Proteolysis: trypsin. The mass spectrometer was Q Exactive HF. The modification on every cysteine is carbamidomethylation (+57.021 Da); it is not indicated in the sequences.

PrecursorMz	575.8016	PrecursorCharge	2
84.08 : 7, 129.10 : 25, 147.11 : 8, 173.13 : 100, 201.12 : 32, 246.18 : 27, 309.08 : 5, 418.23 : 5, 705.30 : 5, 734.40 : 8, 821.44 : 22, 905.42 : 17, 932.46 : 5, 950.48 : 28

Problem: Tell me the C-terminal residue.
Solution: Lysine (K).

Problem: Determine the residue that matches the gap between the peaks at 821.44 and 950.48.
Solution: The spacing of 129.04 matches glutamate (E), whose residue mass is 129.04.

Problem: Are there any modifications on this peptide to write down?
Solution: No, nothing to report.

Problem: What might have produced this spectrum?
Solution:
#1 SIESSTKGDVK | 0.99

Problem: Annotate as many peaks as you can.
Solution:
imm. K-NH3 84.08
y1-H2O 129.10
y1 147.11
a2 173.13
b2 201.12
y2 246.18
y4 418.23
y7 734.40
y8 821.44
b9 905.42
y9-H2O 932.46
y9 950.48

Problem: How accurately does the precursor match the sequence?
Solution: Theoretical m/z = 575.8011, thus error = +0.8 ppm.